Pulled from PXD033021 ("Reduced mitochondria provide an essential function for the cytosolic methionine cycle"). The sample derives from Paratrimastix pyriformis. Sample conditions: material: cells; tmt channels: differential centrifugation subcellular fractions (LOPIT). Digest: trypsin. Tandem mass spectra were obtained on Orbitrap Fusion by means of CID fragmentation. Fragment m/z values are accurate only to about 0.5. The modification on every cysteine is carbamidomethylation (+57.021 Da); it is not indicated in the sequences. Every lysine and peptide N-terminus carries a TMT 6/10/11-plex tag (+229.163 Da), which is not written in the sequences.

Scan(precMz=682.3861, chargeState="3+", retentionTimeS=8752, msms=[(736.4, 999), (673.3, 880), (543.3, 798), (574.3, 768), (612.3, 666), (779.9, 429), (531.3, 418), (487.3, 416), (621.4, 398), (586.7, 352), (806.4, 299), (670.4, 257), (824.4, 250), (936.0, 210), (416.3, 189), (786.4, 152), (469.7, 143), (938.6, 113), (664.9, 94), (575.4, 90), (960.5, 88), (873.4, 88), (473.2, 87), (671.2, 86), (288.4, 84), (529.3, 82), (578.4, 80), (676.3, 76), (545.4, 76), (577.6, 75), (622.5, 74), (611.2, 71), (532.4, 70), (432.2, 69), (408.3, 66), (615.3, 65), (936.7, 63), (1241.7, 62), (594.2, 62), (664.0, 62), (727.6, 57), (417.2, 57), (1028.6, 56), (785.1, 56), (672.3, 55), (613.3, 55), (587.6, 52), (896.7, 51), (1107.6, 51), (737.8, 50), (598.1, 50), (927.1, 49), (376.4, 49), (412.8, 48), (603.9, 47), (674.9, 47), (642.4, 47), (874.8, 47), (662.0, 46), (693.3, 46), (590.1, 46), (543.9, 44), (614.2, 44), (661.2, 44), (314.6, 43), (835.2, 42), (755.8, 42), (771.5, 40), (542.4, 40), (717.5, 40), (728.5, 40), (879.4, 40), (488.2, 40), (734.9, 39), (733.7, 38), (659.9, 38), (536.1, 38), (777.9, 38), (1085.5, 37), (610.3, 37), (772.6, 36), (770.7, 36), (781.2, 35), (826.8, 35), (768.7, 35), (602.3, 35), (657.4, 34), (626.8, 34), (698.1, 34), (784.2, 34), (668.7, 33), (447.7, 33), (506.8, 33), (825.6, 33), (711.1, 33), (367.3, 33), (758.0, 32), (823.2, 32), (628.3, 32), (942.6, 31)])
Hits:
  AMVPPVNFSSLVSAQLR (confidence 0.99)
Chemical formula: C89[13C]4H154N23[15N]O25S; Protein's organism: Paratrimastix pyriformis; Neutral mass: 2044.136 Da
Peaks accounted for: 416.3 y3, 487.3 y4, 574.3 y5, 673.3 y6, 786.4 y7, 960.5 y9, 1107.6 y10, 432.2 b2, 531.3 b3, 628.3 b4, 824.4 b6, 938.6 b7, 469.7 b7 2+, 1085.5 b8, 543.3 b8 2+, 586.7 b9 2+, 736.4 b12 2+, 779.9 b13 2+, 936.0 b16 2+, 610.3 b4-H2O, 621.4 b10-H2O 2+, 806.4 b6-H2O or b14-H2O 2+, 873.4 y8 or y16 2+, 417.2 y3 isotope, 488.2 y4 isotope, 532.4 b3 isotope, 575.4 y5 isotope